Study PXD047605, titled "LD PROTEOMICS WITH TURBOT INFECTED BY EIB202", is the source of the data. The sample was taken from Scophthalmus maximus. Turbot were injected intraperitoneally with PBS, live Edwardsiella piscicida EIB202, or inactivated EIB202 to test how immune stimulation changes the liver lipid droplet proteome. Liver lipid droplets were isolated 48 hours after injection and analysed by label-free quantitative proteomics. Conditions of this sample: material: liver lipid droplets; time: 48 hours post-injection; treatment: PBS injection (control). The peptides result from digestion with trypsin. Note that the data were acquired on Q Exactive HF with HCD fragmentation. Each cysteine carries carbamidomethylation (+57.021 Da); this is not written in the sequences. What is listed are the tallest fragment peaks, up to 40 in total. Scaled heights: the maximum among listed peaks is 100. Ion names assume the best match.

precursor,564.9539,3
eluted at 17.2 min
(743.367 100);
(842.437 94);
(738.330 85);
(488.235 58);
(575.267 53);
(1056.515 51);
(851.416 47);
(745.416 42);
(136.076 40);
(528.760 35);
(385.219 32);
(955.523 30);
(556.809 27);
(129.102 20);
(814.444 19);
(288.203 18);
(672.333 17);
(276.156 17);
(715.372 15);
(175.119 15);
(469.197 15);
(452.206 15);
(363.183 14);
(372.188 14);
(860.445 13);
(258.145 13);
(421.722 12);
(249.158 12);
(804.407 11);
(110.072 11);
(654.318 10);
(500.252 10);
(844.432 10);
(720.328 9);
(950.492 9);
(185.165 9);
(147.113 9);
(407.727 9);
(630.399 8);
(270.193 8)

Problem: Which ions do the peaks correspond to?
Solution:
y1 147.11
y2 276.16
y4 488.24
y5 575.27
y6 738.33
y7 851.42
y8 950.49
b6 672.33
b7 743.37
b7^2+ 372.19
b8 842.44
b8^2+ 421.72
b9 955.52
y1-H2O 129.10
y2-H2O 258.15
b6-H2O 654.32
b7-H2O^2+ 363.18
a7 715.37
a8 814.44
immonium Y 136.08

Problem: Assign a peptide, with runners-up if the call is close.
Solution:
#1 TSRPETAVLYSPDEK - 0.99